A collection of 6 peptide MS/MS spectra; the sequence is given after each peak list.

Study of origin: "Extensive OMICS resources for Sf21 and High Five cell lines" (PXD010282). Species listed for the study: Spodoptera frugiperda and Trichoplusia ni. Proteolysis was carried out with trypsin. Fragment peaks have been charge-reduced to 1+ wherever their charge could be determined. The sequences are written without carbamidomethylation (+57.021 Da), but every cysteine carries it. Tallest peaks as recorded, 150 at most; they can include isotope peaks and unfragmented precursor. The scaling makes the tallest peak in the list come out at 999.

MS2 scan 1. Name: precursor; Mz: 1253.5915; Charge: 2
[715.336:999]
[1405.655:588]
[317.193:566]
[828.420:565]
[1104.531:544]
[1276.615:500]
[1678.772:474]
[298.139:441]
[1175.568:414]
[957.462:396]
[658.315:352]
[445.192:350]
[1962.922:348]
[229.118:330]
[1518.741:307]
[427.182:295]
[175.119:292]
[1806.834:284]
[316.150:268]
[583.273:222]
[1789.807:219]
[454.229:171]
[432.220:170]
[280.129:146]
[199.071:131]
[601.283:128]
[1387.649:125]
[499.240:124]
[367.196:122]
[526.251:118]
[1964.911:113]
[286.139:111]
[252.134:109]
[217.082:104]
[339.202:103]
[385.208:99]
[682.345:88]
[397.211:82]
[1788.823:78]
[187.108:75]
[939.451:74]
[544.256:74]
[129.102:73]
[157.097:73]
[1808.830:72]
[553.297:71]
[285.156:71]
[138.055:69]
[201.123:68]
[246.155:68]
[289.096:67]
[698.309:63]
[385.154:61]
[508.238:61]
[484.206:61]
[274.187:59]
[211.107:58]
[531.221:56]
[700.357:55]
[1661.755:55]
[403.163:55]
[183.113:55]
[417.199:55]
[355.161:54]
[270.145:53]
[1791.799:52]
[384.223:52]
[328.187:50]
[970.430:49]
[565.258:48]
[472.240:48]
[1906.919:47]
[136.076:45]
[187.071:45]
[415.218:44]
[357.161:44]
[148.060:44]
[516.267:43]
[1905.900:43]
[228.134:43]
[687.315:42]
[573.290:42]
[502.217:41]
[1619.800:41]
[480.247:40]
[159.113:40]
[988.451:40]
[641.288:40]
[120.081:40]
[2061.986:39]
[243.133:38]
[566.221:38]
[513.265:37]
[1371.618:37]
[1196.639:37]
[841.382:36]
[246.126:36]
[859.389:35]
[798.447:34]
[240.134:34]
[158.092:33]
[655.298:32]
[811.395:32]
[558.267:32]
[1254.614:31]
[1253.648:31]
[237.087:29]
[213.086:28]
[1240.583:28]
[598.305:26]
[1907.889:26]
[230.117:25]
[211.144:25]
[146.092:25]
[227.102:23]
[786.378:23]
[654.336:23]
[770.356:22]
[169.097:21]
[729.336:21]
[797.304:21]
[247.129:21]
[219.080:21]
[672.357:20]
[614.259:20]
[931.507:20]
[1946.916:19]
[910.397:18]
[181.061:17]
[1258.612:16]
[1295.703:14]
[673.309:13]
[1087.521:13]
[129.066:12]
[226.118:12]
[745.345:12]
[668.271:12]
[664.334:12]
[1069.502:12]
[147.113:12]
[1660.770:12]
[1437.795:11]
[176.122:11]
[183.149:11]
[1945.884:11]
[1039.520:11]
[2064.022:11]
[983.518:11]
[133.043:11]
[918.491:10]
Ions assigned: 175.12 y1, 246.16 y2, 317.19 y3, 432.22 y4, 658.32 y6, 715.34 y7, 957.46 y9, 1104.53 y10, 1175.57 y11, 1276.62 y12, 1405.66 y13, 1518.74 y14, 1806.83 y16, 1905.90 y17, 1962.92 y18, 2061.99 y19, 217.08 b2, 316.15 b3, 445.19 b4, 544.26 b5, 601.28 b6, 700.36 b7, 1678.77 b15, 158.09 y1-NH3, 641.29 y6-NH3, 698.31 y7-NH3, 939.45 y9-H2O, 1258.61 y12-H2O, 1387.65 y13-H2O, 1788.82 y16-H2O, 1789.81 y16-NH3, 199.07 b2-H2O, 298.14 b3-H2O, 427.18 b4-H2O, 526.25 b5-H2O, 583.27 b6-H2O, 682.35 b7-H2O, 970.43 b9-H2O, 417.20 a4, 516.27 a5, 573.29 a6, 672.36 a7, 129.10 internal-VG-CO, 157.10 internal-VG, 159.11 internal-SV-CO, 169.10 internal-SV-H2O, 187.07 internal-DA, 187.11 internal-SV, 201.12 internal-VE-CO, 211.11 internal-VE-H2O, 227.10 internal-PE, 228.13 internal-VQ, 229.12 internal-VE, 243.13 internal-IE, 285.16 internal-GVQ, 286.14 internal-EVG, 289.10 internal-QC, 328.19 internal-VEV, 384.22 internal-VGVQ, 385.15 internal-CIE-H2O, 385.21 internal-VEVG, 397.21 internal-ELGP, 403.16 internal-CIE, 415.22 internal-SVEV, 484.21 internal-PEDAA, 531.22 internal-QCIE, 120.08 imm(F), 133.04 imm(C(cam)), 176.12 y1 isotope, 1906.92 y17 isotope
Peptide matches:
  ESVEVGVQCIETAFELGPEDAAR, 99%
Formula: C106H168N28O40S | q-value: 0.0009 | Neutral mass: 2505.168 Da

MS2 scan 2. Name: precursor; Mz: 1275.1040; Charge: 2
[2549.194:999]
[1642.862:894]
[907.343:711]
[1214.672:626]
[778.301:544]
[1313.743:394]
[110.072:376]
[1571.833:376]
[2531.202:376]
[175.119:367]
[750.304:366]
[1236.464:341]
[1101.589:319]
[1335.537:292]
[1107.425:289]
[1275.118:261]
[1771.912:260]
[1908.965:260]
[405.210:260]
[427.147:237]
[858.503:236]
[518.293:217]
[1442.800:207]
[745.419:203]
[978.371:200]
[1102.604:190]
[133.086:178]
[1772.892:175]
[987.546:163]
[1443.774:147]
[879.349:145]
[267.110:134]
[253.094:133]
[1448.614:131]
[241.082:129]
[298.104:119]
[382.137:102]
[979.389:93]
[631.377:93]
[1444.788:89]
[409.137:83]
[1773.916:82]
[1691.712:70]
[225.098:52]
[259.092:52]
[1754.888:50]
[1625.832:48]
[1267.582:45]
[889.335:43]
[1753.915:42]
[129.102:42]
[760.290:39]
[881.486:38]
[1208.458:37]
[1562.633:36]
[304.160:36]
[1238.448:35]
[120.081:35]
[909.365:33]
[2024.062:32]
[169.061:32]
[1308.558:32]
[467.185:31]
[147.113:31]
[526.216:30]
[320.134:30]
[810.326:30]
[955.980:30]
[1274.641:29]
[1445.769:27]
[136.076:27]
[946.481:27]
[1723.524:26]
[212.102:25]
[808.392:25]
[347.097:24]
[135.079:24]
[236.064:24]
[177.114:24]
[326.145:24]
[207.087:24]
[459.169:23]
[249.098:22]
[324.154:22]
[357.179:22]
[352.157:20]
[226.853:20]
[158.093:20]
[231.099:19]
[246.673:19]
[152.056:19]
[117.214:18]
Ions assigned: 175.12 y1, 304.16 y2, 405.21 y3, 518.29 y4, 631.38 y5, 745.42 y6, 858.50 y7, 987.55 y8, 1101.59 y9, 1214.67 y10, 1313.74 y11, 1571.83 y13, 1642.86 y14, 1771.91 y15, 1908.97 y16, 169.06 b2, 298.10 b3, 427.15 b4, 526.22 b5, 778.30 b7, 907.34 b8, 978.37 b9, 1107.43 b10, 1236.46 b11, 1335.54 b12, 1448.61 b13, 1691.71 b15, 158.09 y1-NH3, 1625.83 y14-NH3, 1754.89 y15-NH3, 946.48 y16-NH3 2+, 409.14 b4-H2O, 760.29 b7-H2O, 889.34 b8-H2O, 750.30 a7, 879.35 a8, 2549.19 prec, 225.10 internal-DH-CO, 231.10 internal-TE, 241.08 internal-EE-H2O, 249.10 internal-HE-H2O, 253.09 internal-DH, 259.09 internal-EE, 267.11 internal-HE, 357.18 internal-LNE, 382.14 internal-DHE, 459.17 internal-EAEE, 467.19 internal-HEAE, 110.07 imm(H)
Peptide matches:
  (pyro)-QGEEVDHEAEEVLNELNLLTER, 99%
Formula: C107H169N29O43 | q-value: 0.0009 | Neutral mass: 2548.193 Da

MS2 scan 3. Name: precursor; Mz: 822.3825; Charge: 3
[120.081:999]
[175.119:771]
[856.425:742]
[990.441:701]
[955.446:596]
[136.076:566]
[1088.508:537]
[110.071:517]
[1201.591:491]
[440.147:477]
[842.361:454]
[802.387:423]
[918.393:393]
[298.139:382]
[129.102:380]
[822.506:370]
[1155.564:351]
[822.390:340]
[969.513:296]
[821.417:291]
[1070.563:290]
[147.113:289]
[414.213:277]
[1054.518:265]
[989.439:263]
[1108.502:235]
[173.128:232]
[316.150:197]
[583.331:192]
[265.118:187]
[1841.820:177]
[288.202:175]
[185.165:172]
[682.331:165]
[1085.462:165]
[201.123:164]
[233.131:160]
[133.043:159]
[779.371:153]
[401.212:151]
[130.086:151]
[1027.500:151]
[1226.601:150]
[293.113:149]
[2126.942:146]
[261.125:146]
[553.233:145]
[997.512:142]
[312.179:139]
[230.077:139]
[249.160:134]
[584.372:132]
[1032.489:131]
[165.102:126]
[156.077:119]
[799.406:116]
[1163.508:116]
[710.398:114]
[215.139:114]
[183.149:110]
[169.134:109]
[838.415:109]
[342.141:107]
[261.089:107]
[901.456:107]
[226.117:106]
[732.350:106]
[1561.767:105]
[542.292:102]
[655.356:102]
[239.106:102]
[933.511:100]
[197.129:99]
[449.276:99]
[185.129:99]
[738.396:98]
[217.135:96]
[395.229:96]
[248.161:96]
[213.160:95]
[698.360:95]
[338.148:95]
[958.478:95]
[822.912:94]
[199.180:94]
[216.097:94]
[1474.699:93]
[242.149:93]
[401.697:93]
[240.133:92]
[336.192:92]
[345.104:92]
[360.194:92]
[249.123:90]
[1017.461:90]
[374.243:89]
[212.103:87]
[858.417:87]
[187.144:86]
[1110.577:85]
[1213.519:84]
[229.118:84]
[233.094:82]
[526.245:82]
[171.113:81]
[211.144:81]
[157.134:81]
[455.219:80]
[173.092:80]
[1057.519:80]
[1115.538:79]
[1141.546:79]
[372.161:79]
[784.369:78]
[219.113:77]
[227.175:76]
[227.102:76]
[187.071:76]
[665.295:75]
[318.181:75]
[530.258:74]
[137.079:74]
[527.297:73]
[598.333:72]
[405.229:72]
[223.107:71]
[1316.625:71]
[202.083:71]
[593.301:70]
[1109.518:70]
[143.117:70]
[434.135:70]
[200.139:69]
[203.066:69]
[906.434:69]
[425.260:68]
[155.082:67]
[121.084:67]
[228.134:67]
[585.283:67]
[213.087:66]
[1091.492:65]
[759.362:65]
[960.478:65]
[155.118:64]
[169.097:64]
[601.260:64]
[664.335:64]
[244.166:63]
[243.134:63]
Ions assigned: 175.12 y1, 405.23 y3, 682.33 y5, 842.36 y6, 955.45 y7, 1054.52 y8, 1155.56 y9, 1226.60 y10, 593.30 b5, 664.34 b6, 779.37 b7, 526.25 b10 2+, 1108.50 b11, 110.07 imm(H), 133.04 imm(C(cam)), 136.08 imm(Y), 137.08 imm(Y) isotope
Peptide matches:
  VNHELADSQGGMATVLCNYMVR, 90%
Formula: C102H165N31O34S3 | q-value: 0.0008 | Taxon: Spodoptera frugiperda | Neutral mass: 2464.126 Da

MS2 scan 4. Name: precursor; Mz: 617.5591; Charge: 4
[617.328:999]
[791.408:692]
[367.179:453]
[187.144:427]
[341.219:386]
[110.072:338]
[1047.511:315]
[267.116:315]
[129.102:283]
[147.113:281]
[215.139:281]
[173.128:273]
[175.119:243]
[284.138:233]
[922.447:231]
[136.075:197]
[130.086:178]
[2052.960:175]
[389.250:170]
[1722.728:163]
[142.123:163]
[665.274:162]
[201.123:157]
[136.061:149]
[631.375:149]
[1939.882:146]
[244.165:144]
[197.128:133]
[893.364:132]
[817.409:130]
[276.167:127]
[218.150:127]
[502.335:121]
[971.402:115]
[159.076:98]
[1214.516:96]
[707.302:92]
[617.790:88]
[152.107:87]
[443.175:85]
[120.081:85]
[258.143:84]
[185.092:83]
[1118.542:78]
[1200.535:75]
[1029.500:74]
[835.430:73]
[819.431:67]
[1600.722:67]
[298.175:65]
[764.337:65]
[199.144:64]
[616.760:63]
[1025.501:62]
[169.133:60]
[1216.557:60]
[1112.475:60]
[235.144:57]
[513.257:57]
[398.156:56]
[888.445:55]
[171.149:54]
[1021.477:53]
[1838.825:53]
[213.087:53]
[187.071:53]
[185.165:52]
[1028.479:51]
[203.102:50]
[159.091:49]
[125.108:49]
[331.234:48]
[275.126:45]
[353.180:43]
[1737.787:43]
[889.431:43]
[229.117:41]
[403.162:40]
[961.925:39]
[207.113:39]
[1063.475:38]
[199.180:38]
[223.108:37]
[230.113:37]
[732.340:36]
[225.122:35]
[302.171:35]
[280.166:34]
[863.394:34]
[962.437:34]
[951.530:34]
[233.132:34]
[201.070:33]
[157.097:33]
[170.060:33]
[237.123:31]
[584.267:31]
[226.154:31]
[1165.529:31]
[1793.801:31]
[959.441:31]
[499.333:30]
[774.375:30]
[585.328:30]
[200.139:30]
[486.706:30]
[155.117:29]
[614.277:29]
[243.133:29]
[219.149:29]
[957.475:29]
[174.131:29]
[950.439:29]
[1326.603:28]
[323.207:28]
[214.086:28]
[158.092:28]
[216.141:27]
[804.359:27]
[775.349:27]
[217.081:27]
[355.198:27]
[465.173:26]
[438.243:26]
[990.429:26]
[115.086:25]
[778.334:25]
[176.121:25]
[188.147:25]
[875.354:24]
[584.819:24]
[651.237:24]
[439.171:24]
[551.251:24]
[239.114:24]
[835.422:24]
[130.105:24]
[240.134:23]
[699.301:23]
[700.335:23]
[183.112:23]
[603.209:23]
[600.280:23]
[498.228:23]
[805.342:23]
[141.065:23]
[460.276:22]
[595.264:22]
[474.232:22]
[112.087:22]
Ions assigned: 147.11 y1, 218.15 y2, 331.23 y3, 460.28 y4, 817.41 y8, 888.45 y9, 1025.50 y10, 513.26 y10 2+, 1326.60 y12, 732.34 y13 2+, 1600.72 y14, 1737.79 y15, 1838.83 y16, 1939.88 y17, 2052.96 y18, 215.14 b2, 774.38 b21 3+, 129.10 y1-H2O, 130.09 y1-NH3, 200.14 y2-H2O, 201.12 y2-NH3, 961.93 y17-NH3 2+, 1118.54 y20-NH3 2+, 197.13 b2-H2O, 298.18 b3-H2O, 187.14 a2, 302.17 internal-TTV, 439.17 internal-HWD, 110.07 imm(H), 159.09 imm(W), 130.11 y1-H2O isotope, 188.15 a2 isotope, 216.14 b2 isotope
Peptide matches:
  LTTVLTTHHHWDHAGGNEELAK, 99%
Formula: C108H163N33O34 | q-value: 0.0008 | Neutral mass: 2466.207 Da

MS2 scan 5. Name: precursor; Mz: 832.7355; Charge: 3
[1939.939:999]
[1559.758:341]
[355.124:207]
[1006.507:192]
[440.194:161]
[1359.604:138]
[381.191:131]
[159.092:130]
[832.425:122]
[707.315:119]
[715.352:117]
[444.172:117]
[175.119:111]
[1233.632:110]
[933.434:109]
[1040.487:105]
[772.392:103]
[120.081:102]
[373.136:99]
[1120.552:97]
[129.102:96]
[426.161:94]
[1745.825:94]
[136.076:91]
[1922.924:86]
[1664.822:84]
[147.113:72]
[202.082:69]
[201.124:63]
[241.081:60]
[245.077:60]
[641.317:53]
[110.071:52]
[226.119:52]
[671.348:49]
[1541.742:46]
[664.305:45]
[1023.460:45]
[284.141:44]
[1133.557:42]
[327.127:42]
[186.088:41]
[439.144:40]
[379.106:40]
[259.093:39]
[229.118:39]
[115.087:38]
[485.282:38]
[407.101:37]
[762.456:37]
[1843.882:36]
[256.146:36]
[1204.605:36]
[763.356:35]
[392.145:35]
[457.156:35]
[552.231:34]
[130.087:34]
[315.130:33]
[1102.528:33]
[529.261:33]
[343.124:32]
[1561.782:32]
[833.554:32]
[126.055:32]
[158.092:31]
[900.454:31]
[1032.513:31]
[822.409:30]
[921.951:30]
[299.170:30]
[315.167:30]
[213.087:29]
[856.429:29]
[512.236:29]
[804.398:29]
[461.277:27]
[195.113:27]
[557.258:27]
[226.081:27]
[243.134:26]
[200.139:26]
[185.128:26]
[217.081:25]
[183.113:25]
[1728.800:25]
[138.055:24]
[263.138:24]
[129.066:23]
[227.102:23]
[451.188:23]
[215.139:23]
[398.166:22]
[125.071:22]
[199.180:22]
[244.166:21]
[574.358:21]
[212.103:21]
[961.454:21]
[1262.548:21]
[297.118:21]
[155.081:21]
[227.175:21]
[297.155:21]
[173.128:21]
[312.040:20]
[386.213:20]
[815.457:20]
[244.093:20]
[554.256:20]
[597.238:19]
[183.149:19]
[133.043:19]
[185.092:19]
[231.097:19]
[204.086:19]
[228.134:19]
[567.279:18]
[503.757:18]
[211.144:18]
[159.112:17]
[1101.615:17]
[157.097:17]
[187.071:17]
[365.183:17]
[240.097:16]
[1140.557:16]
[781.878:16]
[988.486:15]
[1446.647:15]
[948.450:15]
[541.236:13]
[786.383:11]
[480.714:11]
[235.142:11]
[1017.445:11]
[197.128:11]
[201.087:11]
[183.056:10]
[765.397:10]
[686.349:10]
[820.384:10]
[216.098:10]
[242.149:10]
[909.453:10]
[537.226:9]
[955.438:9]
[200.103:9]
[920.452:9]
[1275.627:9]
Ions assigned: 175.12 y1, 386.21 y4, 485.28 y5, 671.35 y7, 772.39 y8, 909.45 y9, 1006.51 y10, 503.76 y10 2+, 1120.55 y11, 1233.63 y12, 1559.76 y15, 1745.83 y16, 921.95 y17 2+, 1939.94 y18, 259.09 b2, 373.14 b3, 444.17 b4, 557.26 b5, 158.09 y1-NH3, 1541.74 y15-H2O, 1728.80 y16-NH3, 1922.92 y18-NH3, 241.08 b2-H2O, 355.12 b3-H2O, 426.16 b4-H2O, 933.43 b17-NH3 2+, 231.10 a2, 529.26 a5, 129.10 internal-VG-CO, 155.08 internal-GP, 157.10 internal-VG, 183.15 internal-LP-CO, 185.13 internal-AL, 186.09 internal-NA, 187.07 internal-GE, 195.11 internal-PP, 200.14 internal-IN-CO, 201.12 internal-DI-CO, 211.14 internal-LP, 212.10 internal-PN, 216.10 internal-EN-CO, 226.08 internal-EN-H2O, 228.13 internal-IN, 229.12 internal-DI, 244.09 internal-EN, 256.15 internal-PW-CO, 284.14 internal-PW, 297.12 internal-ENA-H2O, 299.17 internal-NAL, 315.13 internal-ENA, 327.13 internal-PND, 381.19 internal-PPW, 554.26 internal-PNDIN, 707.32 internal-PPWPND, 110.07 imm(H), 159.09 imm(W)
Peptide matches:
  EENALPPWPNDINPHTGEVGGPR, 99%
Formula: C109H162N32O36 | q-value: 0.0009 | Taxon: Spodoptera frugiperda | Neutral mass: 2495.185 Da

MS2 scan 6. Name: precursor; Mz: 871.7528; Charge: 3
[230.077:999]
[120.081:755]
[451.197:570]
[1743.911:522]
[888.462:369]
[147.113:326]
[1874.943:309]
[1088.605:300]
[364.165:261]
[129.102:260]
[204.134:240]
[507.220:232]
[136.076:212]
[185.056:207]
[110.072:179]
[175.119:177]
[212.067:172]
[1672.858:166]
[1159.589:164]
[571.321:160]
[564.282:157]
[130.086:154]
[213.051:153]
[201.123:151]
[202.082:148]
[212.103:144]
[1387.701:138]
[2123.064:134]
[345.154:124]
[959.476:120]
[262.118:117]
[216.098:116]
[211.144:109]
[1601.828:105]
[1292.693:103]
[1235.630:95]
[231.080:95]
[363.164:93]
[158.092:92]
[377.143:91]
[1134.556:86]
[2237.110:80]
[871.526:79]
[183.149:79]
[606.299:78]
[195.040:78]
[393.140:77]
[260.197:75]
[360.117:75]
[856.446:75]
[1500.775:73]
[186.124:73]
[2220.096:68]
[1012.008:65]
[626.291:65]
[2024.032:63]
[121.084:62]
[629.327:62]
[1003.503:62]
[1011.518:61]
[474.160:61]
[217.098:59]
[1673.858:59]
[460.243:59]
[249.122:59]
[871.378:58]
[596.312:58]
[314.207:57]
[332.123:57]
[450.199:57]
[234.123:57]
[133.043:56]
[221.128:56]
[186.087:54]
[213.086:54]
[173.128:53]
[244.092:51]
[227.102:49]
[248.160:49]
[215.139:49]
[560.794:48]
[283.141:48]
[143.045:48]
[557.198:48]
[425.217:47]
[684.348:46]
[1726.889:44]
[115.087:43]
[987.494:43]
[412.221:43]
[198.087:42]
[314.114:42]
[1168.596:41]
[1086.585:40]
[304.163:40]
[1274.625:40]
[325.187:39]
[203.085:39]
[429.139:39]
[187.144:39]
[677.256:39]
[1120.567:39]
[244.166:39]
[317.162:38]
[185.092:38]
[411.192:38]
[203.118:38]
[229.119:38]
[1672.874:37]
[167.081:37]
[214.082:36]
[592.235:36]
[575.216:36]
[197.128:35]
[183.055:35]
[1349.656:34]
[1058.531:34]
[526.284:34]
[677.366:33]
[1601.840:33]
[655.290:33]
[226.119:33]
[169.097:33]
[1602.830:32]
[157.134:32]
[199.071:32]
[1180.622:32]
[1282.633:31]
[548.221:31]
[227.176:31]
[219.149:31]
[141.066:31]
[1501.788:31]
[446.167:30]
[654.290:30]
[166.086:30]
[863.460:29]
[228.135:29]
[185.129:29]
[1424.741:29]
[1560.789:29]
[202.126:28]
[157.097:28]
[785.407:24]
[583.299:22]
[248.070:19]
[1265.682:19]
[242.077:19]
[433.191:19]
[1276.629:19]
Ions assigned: 147.11 y1, 204.13 y2, 364.17 y3, 451.20 y4, 564.28 y5, 677.37 y6, 888.46 y8, 1159.59 y10, 1274.63 y11, 1387.70 y12, 1500.78 y13, 1601.83 y14, 1672.86 y15, 1743.91 y16, 1874.94 y17, 1011.52 y18 2+, 2123.06 y19, 2237.11 y20, 230.08 b2, 377.14 b3, 592.24 b5, 129.10 y1-H2O, 130.09 y1-NH3, 186.12 y2-H2O, 433.19 y4-H2O, 217.10 y4-H2O 2+, 1726.89 y16-NH3, 863.46 y16-H2O 2+, 2220.10 y20-NH3, 212.07 b2-H2O, 213.05 b2-NH3, 360.12 b3-NH3, 474.16 b4-NH3, 575.22 b5-NH3, 202.08 a2, 173.13 internal-LS-CO, 185.09 internal-DP-CO, 187.14 internal-TI-CO, 197.13 internal-TI-H2O, 198.09 internal-NT-H2O, 201.12 internal-LS, 203.09 internal-MA, 212.10 internal-PN, 213.09 internal-DP, 215.14 internal-TI, 216.10 internal-NT, 221.13 internal-TF-CO, 227.18 internal-IL, 228.14 internal-NL, 229.12 internal-LD, 234.12 internal-NF-CO, 248.07 internal-SC, 249.12 internal-TF, 262.12 internal-NF, 314.21 internal-LLS, 325.19 internal-PNL, 345.15 internal-FNT-H2O, 363.16 internal-FNT, 120.08 imm(F), 133.04 imm(C(cam)), 121.08 imm(F) isotope, 202.13 internal-LS isotope, 231.08 b2 isotope, 1501.79 y13 isotope, 1602.83 y14 isotope, 1673.86 y15 isotope
Peptide matches:
  DNFNTFMAATILDRDPNLLSCGK, 99%
Formula: C112H177N31O37S2 | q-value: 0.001 | Neutral mass: 2612.237 Da